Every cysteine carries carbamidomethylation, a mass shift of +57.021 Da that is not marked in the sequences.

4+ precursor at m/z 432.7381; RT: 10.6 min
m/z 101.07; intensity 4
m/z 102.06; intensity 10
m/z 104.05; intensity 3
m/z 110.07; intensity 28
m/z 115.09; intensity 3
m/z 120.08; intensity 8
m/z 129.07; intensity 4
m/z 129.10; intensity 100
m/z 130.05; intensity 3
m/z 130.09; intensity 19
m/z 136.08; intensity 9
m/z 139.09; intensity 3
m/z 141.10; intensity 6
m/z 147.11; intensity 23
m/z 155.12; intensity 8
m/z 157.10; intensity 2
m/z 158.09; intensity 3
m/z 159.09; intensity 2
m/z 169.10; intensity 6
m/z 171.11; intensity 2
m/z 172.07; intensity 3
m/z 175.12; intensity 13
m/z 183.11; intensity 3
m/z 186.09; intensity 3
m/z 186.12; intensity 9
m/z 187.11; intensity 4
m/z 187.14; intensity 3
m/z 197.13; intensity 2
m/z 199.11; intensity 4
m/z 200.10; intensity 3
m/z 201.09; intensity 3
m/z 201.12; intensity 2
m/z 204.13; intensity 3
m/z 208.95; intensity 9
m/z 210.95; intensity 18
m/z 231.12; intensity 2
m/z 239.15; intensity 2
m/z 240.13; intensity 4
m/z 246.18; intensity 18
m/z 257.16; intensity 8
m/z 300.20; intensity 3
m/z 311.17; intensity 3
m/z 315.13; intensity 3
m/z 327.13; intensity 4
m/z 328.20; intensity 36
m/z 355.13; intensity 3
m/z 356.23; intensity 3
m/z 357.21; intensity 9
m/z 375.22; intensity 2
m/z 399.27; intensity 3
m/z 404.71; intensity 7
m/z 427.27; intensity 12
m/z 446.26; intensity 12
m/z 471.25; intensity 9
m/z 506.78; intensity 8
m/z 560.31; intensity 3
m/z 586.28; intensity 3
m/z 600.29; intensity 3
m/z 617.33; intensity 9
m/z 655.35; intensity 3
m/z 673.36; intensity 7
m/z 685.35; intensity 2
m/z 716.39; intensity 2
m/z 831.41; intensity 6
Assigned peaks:
ion	m/z
y1 +K	147.11
y2 +V	246.18
y3 +E	375.22
y4 +A	446.26
y5 +N	560.31
y6 +G	617.33
y7 +V	716.39
b2 +KG	186.12
b3 +A	257.16
b4 +A	328.20
b5 +V	427.27
b11^2	506.78
y1-18	129.10
y1-17	130.09
y3-18	357.21
y6-17	600.29
b2-17	169.10
b3-18	239.15
b3-17	240.13
b3-18^2	120.08
b4-17	311.17
a4	300.20
internal GAA	200.10
internal NAE	315.13
internal GGKL	356.23
imm(E)	102.06
Likeliest peptide: KGAAVDGGKLDVGNAEVK, confident, 99%
Calculated monoisotopic mass: 1726.9214 Da | Precursor mass error: +1.1 ppm | Share of listed intensity explained: 62% | Cleavages seen: 11 of 17 | Source protein: B-cell receptor-associated protein 31 (BCAP31, P51572) | Protein positions: 159-176 | Observed mass: 1726.923 Da | Stretches of unproven order: K1-G2, D6-D11

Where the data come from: organism=Homo sapiens. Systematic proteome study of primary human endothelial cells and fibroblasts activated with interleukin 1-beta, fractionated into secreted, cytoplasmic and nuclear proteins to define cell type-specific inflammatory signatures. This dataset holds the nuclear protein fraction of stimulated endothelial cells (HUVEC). Experimental condition: strain: HUVEC (primary human umbilical vein endothelial cells); material: endothelial cells; treatment: interleukin 1-beta; extract: nuclear protein fraction; method: label-free DDA, Q Exactive. Digestion was done with trypsin. For these spectra the fragmentation method was HCD.